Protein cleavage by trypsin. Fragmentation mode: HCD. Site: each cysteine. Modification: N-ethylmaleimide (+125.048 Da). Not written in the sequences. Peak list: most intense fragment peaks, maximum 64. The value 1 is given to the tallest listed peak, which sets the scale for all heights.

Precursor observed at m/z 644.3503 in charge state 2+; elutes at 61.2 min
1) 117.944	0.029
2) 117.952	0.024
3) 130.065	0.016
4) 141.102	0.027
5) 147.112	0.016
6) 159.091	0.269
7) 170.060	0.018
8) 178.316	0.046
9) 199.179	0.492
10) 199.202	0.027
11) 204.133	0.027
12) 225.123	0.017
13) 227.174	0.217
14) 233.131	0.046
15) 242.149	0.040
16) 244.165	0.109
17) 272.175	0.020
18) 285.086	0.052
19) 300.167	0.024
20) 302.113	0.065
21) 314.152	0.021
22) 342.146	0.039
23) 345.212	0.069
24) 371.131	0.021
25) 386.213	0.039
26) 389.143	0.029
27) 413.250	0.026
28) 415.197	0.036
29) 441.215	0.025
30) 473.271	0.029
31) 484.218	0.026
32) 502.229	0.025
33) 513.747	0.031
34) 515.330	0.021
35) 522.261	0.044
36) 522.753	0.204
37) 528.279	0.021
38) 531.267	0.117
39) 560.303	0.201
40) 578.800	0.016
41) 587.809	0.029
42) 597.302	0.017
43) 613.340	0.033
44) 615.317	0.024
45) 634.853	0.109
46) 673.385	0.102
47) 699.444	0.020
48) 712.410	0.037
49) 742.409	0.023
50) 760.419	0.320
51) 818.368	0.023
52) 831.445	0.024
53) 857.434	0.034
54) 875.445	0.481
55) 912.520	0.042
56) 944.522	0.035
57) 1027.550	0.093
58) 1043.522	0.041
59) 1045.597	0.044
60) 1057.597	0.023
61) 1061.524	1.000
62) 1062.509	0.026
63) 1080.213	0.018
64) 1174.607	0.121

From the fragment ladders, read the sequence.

Charge 2+ and m/z 644.3503 put the neutral mass of the precursor at 1286.686 Da.

y series (read from the C-terminus; start 19.018, water plus a proton):
y1 147.112: +128.094 = K
y2 244.165: +97.053 = P
y3 345.212: +101.047 = T
y4 473.271: +128.059 = Q
y5 560.303: +87.032 = S
y6 673.385: +113.082 = L/I
y7 760.419: +87.034 = S
y8 875.445: +115.026 = D
y9 1061.524: +186.079 = W
y10 1174.607: +113.083 = L/I
What is left from the last y ion to MH+: 113.09 = L/I

For the b series, read from the N-terminus and start from a proton (1.007):
b2 227.174: +226.167 = maybe L/I + L/I
b3 413.250: +186.076 = W
b4 528.279: +115.029 = D
b5 615.317: +87.038 = S

The matched peptide is ILWDSISQTPK, calculated mass 1286.687 Da. These steps cannot tell L from I.

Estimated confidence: 99%
Peak identities:
ion	m/z
y9+	1061.524
a2+	199.179
y8+	875.445
y7+	760.419
imm W	159.091
b2+	227.174
y9-NH3++	522.753
y5+	560.303
y10+	1174.607
y9++	531.267
y2+	244.165
y6+	673.385
y3+	345.212
int(WD)	302.113
y9-H2O++	522.261
y9-H2O+	1043.522
int(LWD)	415.197
y8-H2O+	857.434
int(WDS)	389.143
y4+	473.271
y10++	587.809
b3+	413.250
int(LWDS)	502.229
int(LW)	300.167
b5+	615.317
y7-H2O+	742.409
int(WDS-H2O)	371.131
b4+	528.279
int(LW-CO)	272.175
b5-H2O+	597.302
y1+	147.112
y10-H2O++	578.800